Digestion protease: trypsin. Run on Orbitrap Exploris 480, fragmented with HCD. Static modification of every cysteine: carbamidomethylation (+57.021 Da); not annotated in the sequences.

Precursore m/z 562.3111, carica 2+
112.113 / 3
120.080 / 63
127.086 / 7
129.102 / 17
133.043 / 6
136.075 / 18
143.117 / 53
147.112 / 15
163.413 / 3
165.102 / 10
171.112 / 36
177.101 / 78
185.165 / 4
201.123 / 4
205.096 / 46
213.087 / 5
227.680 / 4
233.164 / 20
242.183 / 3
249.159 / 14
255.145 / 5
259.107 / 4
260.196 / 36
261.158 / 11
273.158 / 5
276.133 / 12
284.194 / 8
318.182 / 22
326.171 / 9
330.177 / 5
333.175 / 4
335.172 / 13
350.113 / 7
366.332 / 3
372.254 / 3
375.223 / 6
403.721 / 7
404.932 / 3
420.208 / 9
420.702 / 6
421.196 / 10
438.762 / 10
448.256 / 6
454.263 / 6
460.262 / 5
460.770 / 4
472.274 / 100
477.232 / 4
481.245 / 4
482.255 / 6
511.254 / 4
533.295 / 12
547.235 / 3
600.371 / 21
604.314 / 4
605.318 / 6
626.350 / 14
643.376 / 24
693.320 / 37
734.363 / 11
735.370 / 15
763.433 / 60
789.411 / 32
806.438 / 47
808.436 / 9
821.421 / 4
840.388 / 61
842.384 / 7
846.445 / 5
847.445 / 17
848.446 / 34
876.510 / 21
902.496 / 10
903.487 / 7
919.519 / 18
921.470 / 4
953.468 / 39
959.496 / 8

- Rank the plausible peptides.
  GFIYK[+43.0058]PDLK (confidence 90%)

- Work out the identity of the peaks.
  472.27 -> y(4); 177.10 -> a(2); 120.08 -> immonium F; 806.44 -> y(6); 205.10 -> b(2); 260.20 -> y(2); 789.41 -> y(6)-NH3; 643.38 -> y(5); 318.18 -> b(3); 233.16 -> internal FI-CO; 919.52 -> y(7); 136.08 -> immonium Y; 129.10 -> y(1)-H2O; 147.11 -> y(1); 626.35 -> y(5)-NH3; 335.17 -> internal YK[+43.0058]; 261.16 -> internal FI; 902.50 -> y(7)-NH3; 326.17 -> internal PDL; 959.50 -> b(8)-H2O; 403.72 -> y(6)++; 454.26 -> y(4)-H2O; 448.26 -> internal IYK[+43.0058]; 375.22 -> y(3); 213.09 -> internal PD; 460.26 -> y(7)++; 481.25 -> b(4); 242.18 -> y(2)-H2O